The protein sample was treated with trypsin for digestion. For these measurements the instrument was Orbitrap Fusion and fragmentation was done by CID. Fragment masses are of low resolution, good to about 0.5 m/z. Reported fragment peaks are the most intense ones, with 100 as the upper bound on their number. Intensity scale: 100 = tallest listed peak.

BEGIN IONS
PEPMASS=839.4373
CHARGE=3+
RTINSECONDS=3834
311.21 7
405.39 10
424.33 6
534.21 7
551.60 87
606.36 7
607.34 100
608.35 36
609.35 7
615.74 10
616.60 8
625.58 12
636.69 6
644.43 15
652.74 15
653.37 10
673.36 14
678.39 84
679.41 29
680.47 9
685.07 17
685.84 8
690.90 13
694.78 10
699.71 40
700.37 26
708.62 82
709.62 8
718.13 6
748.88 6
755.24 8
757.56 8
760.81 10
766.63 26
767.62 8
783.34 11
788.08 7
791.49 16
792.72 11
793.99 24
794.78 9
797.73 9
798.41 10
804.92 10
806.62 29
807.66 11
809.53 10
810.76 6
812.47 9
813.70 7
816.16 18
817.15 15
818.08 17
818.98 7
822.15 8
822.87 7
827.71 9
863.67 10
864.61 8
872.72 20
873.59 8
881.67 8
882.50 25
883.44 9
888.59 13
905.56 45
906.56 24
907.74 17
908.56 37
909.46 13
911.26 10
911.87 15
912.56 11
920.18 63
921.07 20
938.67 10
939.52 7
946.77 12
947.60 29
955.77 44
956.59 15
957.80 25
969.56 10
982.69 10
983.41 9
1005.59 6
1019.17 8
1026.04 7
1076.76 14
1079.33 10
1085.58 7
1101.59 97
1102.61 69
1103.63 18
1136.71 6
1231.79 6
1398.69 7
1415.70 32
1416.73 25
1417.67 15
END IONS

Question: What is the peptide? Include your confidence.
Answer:
1. LGFAHGAEVSFNGQPVNLAPYTAR (99%)

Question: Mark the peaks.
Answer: 607.34 = y(5) | 678.39 = y(6) | 791.49 = y(7) | 905.56 = y(8) | 1101.59 = y(10) | 551.60 = y(10) 2+ | 818.08 = y(15) 2+ | 783.34 = b(8) | 882.50 = b(9) | 969.56 = b(10) | 1415.70 = b(14) | 708.62 = b(14) 2+ | 806.62 = b(16) 2+ | 863.67 = b(17) 2+ | 920.18 = b(18) 2+ | 955.77 = b(19) 2+ | 1085.58 = b(21) 2+ | 1398.69 = b(14)-NH3 | 608.35 = y(5) M+1 | 679.41 = y(6) M+1 | 883.44 = b(9) M+1 | 906.56 = y(8) M+1 | 1102.61 = y(10) M+1 | 1416.73 = b(14) M+1

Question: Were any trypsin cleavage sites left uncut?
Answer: There are none.

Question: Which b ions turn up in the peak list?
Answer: b8, b9, b10, b14, b16, b17, b18, b19 and b21.

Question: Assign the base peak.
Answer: For m/z 607.34, the assignment is y(5): the last 5 residues (PYTAR), charge 1+.